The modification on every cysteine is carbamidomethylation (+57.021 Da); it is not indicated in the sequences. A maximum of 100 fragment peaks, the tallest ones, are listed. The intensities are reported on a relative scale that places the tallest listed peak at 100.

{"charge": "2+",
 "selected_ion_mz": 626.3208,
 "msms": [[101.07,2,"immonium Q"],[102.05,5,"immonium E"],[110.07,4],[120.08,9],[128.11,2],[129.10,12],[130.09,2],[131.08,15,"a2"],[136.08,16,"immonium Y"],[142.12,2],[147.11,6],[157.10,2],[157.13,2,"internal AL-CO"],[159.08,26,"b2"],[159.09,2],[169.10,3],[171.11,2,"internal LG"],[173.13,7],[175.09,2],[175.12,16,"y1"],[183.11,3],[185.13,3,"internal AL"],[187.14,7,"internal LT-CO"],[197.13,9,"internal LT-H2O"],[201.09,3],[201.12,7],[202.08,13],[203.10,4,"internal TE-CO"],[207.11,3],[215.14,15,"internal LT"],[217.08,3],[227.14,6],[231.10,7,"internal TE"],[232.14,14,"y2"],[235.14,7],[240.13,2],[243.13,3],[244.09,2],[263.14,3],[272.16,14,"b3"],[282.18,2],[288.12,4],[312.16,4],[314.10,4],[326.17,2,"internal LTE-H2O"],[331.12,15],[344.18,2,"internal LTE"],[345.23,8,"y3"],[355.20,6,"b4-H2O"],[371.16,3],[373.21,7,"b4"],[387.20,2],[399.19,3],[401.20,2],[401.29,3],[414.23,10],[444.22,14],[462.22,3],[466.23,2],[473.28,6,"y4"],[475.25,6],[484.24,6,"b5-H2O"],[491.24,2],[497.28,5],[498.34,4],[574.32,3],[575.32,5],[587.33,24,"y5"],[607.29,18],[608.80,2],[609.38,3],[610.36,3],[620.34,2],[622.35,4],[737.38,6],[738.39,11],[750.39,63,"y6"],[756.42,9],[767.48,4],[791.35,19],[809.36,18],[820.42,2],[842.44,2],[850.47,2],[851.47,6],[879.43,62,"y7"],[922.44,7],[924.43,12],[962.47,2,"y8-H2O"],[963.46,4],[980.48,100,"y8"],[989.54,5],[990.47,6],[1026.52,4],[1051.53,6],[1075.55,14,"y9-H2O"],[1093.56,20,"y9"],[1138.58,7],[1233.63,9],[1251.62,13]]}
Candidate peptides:
* SALTEYNQLGR, probability 0.99
Modified residues: none
Molecular formula: C53H86N16O19
Theoretical neutral mass: 1250.6255 Da
Precursor error: +1.2 ppm
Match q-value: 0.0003
Order not fixed by the main ion series: S1-A2

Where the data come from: The sample is from Nicotiana benthamiana. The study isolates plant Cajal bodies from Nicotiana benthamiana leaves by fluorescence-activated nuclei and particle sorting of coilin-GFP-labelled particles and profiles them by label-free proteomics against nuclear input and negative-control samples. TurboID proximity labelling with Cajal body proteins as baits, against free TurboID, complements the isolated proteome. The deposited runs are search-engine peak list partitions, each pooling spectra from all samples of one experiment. Recorded for this sample: material: leaf nuclear fractions and isolated Cajal bodies; extract: fluorescence-activated sorted nuclei and particles, crosslink reversed; method: label-free, Orbitrap Exploris 480, top20 HCD; pooled peak list. Cleaved with trypsin. Fragment m/z values are singly charged equivalents where a charge could be assigned, and as recorded otherwise.